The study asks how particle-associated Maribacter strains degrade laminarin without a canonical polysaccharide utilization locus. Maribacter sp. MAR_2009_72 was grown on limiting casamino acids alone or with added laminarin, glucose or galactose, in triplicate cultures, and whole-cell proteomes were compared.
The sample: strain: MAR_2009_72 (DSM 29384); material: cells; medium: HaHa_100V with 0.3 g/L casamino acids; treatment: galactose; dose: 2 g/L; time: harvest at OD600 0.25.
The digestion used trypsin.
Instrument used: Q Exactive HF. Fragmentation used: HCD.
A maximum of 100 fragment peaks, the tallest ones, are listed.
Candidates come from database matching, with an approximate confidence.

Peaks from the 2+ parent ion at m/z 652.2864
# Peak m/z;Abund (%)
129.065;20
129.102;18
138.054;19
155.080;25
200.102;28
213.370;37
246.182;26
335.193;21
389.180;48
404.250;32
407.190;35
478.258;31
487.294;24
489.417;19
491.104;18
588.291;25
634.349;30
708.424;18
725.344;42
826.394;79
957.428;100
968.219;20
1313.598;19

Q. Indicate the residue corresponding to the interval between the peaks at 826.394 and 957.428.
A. Subtraction gives 131.034, which matches the residue mass of methionine (M) (131.040).

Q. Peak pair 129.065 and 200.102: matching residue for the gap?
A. The two peaks differ by 71.037; this matches alanine (A), residue mass 71.037.

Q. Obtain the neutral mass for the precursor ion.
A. In daltons, 1302.558, from (m/z − 1.00728) × 2.

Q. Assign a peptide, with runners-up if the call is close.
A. GAAM[Oxidation]MTGTTMTSK
Estimated confidence: 0.95

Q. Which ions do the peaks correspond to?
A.
ion	m/z
b2	129.065
y1-H2O	129.102
b3	200.102
y3	335.193
y7	725.344
y8	826.394
y9	957.428